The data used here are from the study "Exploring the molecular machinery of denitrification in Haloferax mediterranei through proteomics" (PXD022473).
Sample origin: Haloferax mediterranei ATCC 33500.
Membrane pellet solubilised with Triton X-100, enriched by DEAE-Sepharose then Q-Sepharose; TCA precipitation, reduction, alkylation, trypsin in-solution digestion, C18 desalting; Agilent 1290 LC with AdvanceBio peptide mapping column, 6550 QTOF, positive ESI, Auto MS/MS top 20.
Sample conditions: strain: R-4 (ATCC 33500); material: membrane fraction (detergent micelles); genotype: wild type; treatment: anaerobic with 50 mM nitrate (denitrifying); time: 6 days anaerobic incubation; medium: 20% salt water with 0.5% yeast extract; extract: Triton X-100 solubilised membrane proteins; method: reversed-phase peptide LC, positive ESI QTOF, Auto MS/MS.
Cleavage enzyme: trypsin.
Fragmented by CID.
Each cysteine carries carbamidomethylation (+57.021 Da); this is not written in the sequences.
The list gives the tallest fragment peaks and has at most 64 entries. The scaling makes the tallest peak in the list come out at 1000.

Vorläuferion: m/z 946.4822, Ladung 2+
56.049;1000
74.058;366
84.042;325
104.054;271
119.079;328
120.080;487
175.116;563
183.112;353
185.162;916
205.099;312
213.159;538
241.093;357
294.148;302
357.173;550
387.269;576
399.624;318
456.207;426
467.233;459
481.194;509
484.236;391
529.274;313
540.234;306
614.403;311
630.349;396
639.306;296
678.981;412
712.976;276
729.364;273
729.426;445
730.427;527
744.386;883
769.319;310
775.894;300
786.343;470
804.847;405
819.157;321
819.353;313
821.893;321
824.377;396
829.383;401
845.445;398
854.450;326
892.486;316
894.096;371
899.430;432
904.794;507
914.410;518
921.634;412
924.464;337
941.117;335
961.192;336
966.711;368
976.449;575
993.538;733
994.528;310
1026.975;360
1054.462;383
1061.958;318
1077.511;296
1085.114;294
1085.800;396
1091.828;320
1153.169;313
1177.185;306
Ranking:
1. LVEEGEEITYDNIVIR (99%)
Modified residues: none
Theoretical neutral mass: 1890.9575 Da
Intensity explained: 24%
Observed mass: 1890.950 Da
Residues the ladder does not order: L1-V2, E4-E7, N12-I13, V14-I15
Peak annotations: [(74.058, "T immonium"), (175.116, "y1"), (185.162, "a2"), (213.159, "b2"), (387.269, "y3"), (614.403, "y5"), (639.306, "b6-H2O"), (729.426, "y6"), (775.894, "y13^2+"), (786.343, "b7"), (892.486, "y7"), (899.430, "b8"), (993.538, "y8")]